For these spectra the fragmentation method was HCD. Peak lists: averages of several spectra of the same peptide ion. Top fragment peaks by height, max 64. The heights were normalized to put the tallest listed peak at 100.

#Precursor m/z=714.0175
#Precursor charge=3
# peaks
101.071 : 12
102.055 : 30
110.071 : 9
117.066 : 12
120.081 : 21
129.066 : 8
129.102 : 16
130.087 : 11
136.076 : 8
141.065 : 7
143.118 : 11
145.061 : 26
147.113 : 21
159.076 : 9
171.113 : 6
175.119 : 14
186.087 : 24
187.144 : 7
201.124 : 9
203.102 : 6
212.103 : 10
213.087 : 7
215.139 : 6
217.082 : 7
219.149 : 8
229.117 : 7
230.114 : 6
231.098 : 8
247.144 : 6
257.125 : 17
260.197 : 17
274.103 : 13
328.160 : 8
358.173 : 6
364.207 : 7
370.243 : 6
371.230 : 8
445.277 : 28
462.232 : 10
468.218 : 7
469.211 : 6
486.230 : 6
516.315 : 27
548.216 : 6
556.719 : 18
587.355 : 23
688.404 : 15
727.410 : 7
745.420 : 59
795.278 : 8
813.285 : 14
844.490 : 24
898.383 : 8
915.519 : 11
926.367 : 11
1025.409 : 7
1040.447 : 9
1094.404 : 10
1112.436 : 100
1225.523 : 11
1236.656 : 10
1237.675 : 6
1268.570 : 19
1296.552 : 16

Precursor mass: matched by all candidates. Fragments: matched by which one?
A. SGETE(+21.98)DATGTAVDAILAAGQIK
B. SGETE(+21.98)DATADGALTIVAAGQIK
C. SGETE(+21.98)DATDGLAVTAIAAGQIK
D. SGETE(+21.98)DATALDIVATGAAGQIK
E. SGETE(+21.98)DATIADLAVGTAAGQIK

Choice E (SGETE(+21.98)DATIADLAVGTAAGQIK). Count of matched b and y ions: 8 for A, 8 for B, 9 for C, 12 for D and 16 for E.

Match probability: 99%
Assigned peaks: 101.071 imm Q | 102.055 imm E | 117.066 a2 | 129.066 AG internal | 129.102 y1-18 | 130.087 y1-17 | 141.065 GT-18 internal | 143.118 AV-28 internal | 145.061 b2 | 147.113 y1 | 159.076 GT internal | 171.113 AV internal | 186.087 GQ internal | 187.144 TI-28 internal | 201.124 DL-28 internal | 203.102 ET-28 internal | 212.103 GTA-18 internal | 213.087 ET-18 internal | 215.139 TI internal | 229.117 DL internal | 230.114 GTA internal | 231.098 ET internal | 257.125 AGQ internal | 260.197 y2 | 274.103 b3 | 328.160 AAGQ internal | 364.207 y8-18(2+) | 370.243 y3-18 | 371.230 y3-17 | 445.277 y4 | 516.315 y5 | 587.355 y6 | 688.404 y7 | 727.410 y8-18 | 745.420 y8 | 795.278 b8-18 | 813.285 b8 | 844.490 y9 | 898.383 a9 | 915.519 y10 | 926.367 b9 | 1112.436 b11 | 1225.523 b12 | 1268.570 a13 | 1296.552 b13